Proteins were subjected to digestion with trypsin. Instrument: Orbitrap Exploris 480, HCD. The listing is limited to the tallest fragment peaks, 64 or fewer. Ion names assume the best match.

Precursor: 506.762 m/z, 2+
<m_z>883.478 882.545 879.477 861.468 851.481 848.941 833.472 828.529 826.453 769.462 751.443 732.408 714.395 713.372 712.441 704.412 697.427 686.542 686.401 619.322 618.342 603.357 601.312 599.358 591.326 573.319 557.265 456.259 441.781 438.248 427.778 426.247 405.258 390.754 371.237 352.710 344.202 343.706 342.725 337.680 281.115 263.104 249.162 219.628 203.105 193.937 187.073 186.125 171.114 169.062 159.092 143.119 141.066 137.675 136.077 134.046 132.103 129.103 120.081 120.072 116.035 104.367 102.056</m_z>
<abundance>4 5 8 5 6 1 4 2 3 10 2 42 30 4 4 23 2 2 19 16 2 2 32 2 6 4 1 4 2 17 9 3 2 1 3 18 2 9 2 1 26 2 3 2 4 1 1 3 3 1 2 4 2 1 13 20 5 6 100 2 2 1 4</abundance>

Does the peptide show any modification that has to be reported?
No reportable modification.

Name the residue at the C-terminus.
The residue is aspartate (D).

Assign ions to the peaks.
134.046 (y1 +D), 281.115 (y2 +F), 557.265 (y4 +YI), 713.372 (y5 +R), 826.453 (y6 +I), 883.478 (y7 +G), 187.073 (b2 +EG), 456.259 (b4 +IR), 619.322 (b5 +Y), 732.408 (b6 +I), 879.477 (b7 +F), 116.035 (y1-H2O), 263.104 (y2-H2O), 169.062 (b2-H2O), 438.248 (b4-H2O), 219.628 (b4-H2O²⁺), 601.312 (b5-H2O), 714.395 (b6-H2O), 861.468 (b7-H2O), 102.056 (a1), 591.326 (a5), 704.412 (a6), 851.481 (a7), 143.119 (int GI-CO), 171.114 (int GI), 120.081 (immonium F), 136.077 (immonium Y)

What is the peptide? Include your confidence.
EGIRYIFD (very high)

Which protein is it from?
3-hydroxyacyl-CoA dehydrogenase (SAMN02745219_01818, A0A1M6GSR3, Desulfofundulus thermosubterraneus), residues 447 to 454.

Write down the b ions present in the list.
b2, b4, b5, b6 and b7.